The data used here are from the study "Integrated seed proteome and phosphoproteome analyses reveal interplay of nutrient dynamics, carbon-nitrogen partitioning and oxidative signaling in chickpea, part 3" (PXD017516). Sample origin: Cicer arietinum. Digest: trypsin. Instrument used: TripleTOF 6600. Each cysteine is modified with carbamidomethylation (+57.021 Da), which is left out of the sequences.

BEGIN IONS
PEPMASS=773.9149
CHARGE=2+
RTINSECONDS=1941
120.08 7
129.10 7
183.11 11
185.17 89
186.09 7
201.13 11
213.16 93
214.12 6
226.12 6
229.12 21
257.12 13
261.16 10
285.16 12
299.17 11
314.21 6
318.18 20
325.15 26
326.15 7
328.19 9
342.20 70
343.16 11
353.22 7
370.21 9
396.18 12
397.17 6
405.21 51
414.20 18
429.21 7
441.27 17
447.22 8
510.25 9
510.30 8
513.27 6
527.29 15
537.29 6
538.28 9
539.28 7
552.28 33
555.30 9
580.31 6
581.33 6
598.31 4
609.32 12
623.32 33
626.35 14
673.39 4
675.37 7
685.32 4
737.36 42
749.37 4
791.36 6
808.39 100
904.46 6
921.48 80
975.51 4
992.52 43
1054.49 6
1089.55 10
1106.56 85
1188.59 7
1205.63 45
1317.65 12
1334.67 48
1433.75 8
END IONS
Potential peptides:
1. IVEVNALANAFSGNK (almost certain, 99%)
Modified residues: none; Formula: C68H111N19O22; Theoretical neutral mass: 1545.8151 Da; Mass error: +0.1 ppm; Intensity explained: 80%; Bond coverage: 13 of 14; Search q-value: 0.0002; Organism: Cicer arietinum; Neutral mass: 1545.815 Da
Identified fragments: 808.39 y8; 213.16 b2; 185.17 a2; 1106.56 y11; 921.48 y9; 342.20 b3; 405.21 y4; 1334.67 y13; 1205.63 y12; 992.52 y10; 737.36 y7; 552.28 y5; 623.32 y6; 229.12 internal VE; 318.18 y3; 414.20 internal EVNA; 626.35 b6; 257.12 internal ANA; 285.16 internal VNA; 396.18 y8-NH3++; 1317.65 y13-NH3; 609.32 b6-NH3; 299.17 internal NAL; 261.16 y2; 328.19 internal VEV; 370.21 internal NALA; 1433.75 y14; 120.08 F immonium; 129.10 y1-H2O; 186.09 internal NA; 314.21 a3; 791.36 y8-NH3; 904.46 y9-NH3